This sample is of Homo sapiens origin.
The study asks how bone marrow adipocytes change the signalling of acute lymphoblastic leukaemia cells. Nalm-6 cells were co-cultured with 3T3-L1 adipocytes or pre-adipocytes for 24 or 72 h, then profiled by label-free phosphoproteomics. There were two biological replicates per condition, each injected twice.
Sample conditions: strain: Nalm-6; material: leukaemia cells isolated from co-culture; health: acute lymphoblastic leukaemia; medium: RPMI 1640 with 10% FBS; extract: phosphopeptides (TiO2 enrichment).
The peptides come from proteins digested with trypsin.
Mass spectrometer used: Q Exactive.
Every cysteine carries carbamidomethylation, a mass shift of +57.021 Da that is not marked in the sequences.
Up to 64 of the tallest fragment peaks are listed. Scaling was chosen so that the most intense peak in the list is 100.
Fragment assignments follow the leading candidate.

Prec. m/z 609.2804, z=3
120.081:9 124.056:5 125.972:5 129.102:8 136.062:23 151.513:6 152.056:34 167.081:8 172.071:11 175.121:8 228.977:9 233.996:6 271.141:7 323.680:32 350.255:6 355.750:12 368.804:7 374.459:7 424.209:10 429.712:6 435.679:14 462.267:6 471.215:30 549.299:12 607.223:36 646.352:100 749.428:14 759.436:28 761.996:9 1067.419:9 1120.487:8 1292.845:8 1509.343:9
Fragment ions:
m/z 175.121: y(1)
m/z 323.680: y(6)^2
m/z 435.679: b(8)-98^2
m/z 462.267: y(4)
m/z 549.299: y(5)
m/z 607.223: b(5)
m/z 646.352: y(6)
m/z 759.436: y(7)
Match: DRS(ph)PAPS(ph)PVLPSSSLR (good, 90%)
Elemental formula: C71H122N22O30P2; Theoretical neutral mass: 1824.8172 Da; Bonds covered: 6 of 15; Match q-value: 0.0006; Protein: Cullin-9 (CUL9, Q8IWT3); Measured neutral mass: 1824.819 Da